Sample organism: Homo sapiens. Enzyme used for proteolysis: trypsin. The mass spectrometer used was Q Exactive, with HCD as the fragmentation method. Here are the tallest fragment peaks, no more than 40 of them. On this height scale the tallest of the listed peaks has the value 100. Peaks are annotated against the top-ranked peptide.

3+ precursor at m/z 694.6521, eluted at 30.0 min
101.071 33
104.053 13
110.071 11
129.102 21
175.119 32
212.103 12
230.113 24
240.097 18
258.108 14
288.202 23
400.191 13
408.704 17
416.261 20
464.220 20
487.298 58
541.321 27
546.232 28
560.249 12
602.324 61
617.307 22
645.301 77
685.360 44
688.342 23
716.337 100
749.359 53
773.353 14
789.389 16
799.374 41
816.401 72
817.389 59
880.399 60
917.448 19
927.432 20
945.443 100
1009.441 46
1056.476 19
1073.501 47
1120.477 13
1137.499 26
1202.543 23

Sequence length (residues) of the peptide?
Peptide length = 17 residues.

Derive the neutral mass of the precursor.
Neutral mass = 3 × (m/z − 1.00728) = 2080.934 Da.

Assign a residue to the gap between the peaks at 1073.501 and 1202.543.
The distance between the peaks is 129.042, which fits the residue mass of glutamate (E), 129.043.

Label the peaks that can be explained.
y1 +R (175.12), y2 +L (288.20), y3 +Q (416.26), y4 +A (487.30), y5 +D (602.32), y6 +M[+15.9949] (749.36), y7 +M (880.40), y8 +E (1009.44), y9 +Q (1137.50), b4 (546.23), b5 +V (645.30), b6 +A (716.34), b7 +T (817.39), b8 +Q (945.44), b9 +Q (1073.50), b10 +E (1202.54), y6-64 (685.36), y7-64 (816.40), y9-17 (1120.48), y9-18^2 (560.25), b7-18 (799.37), b7-18^2 (400.19), b8-18 (927.43), b8-18^2 (464.22), b9-17 (1056.48), a5 (617.31), a6 (688.34), a7 (789.39), a8 (917.45), int. TQ-18 (212.10), int. TQ (230.11), int. QE-18 (240.10), int. QE (258.11), imm(Q) (101.07), imm(M) (104.05)

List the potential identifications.
EREMVATQQEMM[+15.9949]DAQLR
Reliability: high, 98%
Other candidates: none close

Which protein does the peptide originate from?
NADH dehydrogenase [ubiquinone] 1 beta subcomplex subunit 7 (NDUFB7, P17568), residues 36 to 52.

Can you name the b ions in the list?
b4, b5, b6, b7, b8, b9 and b10.

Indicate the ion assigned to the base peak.
At m/z 945.443 the ion is b8, which denotes the first 8 residues (EREMVATQ), charge 1+.

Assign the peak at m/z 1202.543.
The signal at m/z 1202.543 is annotated b10: the first 10 residues (EREMVATQQE), charge 1+.